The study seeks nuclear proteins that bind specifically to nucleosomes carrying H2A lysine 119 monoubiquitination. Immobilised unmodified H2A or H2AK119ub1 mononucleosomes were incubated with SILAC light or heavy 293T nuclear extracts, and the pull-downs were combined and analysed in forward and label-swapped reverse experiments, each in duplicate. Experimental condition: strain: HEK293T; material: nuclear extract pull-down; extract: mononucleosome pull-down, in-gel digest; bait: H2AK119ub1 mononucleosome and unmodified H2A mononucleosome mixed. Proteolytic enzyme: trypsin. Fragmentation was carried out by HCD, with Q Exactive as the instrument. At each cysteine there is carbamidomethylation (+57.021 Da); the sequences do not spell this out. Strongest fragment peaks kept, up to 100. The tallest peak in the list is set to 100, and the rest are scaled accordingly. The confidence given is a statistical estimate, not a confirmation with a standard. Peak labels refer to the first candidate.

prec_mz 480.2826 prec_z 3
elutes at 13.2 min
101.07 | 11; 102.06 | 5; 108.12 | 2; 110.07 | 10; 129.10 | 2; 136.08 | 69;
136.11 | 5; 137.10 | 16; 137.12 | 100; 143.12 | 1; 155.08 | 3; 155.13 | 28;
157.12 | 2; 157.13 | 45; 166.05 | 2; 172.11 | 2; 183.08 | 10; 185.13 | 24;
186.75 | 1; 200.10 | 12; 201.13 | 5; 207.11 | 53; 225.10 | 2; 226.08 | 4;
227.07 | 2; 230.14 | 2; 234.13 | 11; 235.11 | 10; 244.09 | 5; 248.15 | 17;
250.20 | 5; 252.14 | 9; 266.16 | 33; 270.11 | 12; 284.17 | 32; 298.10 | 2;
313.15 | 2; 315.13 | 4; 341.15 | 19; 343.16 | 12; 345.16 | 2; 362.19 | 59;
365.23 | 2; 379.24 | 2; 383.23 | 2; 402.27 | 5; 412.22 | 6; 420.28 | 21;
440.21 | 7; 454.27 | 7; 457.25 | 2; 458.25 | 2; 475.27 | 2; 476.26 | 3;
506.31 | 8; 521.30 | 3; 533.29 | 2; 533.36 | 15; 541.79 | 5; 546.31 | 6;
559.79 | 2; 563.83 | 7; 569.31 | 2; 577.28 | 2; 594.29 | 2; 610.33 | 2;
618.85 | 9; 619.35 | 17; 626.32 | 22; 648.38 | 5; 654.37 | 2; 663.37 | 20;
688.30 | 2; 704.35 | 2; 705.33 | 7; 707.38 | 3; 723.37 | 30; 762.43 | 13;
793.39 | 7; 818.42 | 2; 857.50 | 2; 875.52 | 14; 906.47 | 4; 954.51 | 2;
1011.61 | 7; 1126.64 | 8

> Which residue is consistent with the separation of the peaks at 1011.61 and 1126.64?
The spacing of 115.03 matches aspartate (D), whose residue mass is 115.03.

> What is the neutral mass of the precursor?
1437.826 Da, the result of (m/z minus 1.00728) times 3.

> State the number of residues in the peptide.
It contains 12 residues.

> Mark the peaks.
y1-H2O at 137.12; a2 at 157.13; y2-H2O at 266.16; y2 at 284.17; y1 at 155.13; b2 at 185.13; y3 at 420.28; y11++ at 663.37; y10-NH3++ at 619.35; y4 at 533.36; y7 at 875.52; y6 at 762.43; int. LND at 343.16; Imm-Q at 101.07; y10-H2O++ at 618.85; y9 at 1126.64; y8++ at 506.31; y9++ at 563.83; y8 at 1011.61; b5-H2O at 546.31; y5 at 648.38; y3-H2O at 402.27; Imm-E at 102.06; int. AQD at 315.13; b8 at 906.47; y7-H2O at 857.50; y11-H2O++ at 654.37; int. IK[Label:13C(6)15N(2)]E at 379.24; int. DK[Label:13C(6)15N(2)]L at 365.23

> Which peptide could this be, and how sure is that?
  IAQDK[Label:13C(6)15N(2)]LNDIK[Label:13C(6)15N(2)]EK[Label:13C(6)15N(2)]: 99%